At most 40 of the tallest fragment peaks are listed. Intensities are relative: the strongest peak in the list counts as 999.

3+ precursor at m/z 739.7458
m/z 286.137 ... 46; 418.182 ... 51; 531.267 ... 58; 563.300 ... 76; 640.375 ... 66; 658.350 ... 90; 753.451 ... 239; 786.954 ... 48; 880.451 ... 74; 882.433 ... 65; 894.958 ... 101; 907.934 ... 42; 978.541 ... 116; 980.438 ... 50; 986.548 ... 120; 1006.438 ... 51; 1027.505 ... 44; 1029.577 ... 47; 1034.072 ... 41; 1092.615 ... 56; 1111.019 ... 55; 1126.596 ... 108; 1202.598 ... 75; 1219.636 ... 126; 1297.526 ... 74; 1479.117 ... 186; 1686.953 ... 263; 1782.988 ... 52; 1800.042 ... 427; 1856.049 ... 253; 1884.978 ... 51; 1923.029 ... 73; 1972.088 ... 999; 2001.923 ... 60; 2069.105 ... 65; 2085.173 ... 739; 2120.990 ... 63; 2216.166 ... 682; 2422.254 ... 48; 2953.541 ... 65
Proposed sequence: AVKNINLPEIPRNINIGDLN [90%]
Formula: C97H165N29O30; Matched intensity: 55%; Measured neutral mass: 2216.216 Da; Order not shown by the fragments: A1-N6, P8-I10, P11-I14, G17-D18
Fragment ions:
- 418.182: y4
- 531.267: y5
- 563.300: y10++
- 640.375: b6
- 753.451: b7
- 1092.615: b10
- 786.954: b14++
- 1686.953: b15
- 1800.042: b16
- 1972.088: b18
- 986.548: b18++
- 2085.173: b19
- 1782.988: b16-NH3
- 1034.072: b19-H2O++
- 286.137: internal-IGD

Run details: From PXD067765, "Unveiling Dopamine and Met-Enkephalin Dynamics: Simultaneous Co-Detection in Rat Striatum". The biological source of the sample is Rattus norvegicus. Conditions of this sample: material: striatal slice releasate; extract: C18 microbead capture. Measurement was carried out with no protease digestion. What were the spectra measured on? timsTOF Pro 2.